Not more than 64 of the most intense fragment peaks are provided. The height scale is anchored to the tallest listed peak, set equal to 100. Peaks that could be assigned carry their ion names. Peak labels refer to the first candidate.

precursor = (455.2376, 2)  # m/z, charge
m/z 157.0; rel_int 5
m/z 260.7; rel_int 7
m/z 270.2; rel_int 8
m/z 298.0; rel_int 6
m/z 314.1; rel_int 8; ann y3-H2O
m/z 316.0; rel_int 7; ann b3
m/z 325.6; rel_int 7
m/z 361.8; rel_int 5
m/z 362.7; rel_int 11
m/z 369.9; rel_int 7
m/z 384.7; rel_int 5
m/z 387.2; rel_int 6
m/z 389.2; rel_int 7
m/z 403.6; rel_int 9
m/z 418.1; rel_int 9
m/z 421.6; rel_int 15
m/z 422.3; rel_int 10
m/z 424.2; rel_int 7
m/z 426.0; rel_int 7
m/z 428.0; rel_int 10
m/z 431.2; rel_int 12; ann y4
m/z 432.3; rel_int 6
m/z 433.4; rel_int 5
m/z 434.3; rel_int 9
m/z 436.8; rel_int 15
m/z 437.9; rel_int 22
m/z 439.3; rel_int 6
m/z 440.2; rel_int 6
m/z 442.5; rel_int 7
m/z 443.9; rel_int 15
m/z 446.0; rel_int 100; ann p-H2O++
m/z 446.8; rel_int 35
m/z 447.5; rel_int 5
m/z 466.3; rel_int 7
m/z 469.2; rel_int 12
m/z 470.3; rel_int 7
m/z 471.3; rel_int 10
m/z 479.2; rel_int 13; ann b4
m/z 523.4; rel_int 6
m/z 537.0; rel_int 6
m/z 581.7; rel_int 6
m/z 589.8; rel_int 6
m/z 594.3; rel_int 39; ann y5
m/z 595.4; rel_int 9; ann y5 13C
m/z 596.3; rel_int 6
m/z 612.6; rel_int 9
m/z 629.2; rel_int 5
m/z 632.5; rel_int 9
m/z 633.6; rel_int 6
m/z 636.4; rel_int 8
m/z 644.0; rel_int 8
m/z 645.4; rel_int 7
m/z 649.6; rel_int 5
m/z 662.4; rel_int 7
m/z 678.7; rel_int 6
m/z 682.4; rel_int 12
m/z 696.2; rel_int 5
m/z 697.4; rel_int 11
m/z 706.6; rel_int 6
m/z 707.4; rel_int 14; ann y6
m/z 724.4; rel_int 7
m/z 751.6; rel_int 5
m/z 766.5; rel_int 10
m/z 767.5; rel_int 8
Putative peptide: DSLYVQGK
Est. probability: 95%
Alternative assignments: -
Mods: none; Elemental formula: C40H64N10O14; Theoretical neutral mass: 908.4603 Da; Mass error: +0.3 ppm; Bond coverage: 3 of 7; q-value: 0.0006; Residues the ladder does not order: D1-S2, V5-K8

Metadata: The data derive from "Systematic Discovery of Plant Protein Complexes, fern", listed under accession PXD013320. Organism of origin: Ceratopteris richardii. Experimental condition: run type: fraction series; material: frond extract; extract: native extract, size exclusion chromatography. Peptides were produced with trypsin as the protease. Tandem mass spectra were obtained on Orbitrap Fusion. MS2 resolution: low (0.5 m/z tolerance).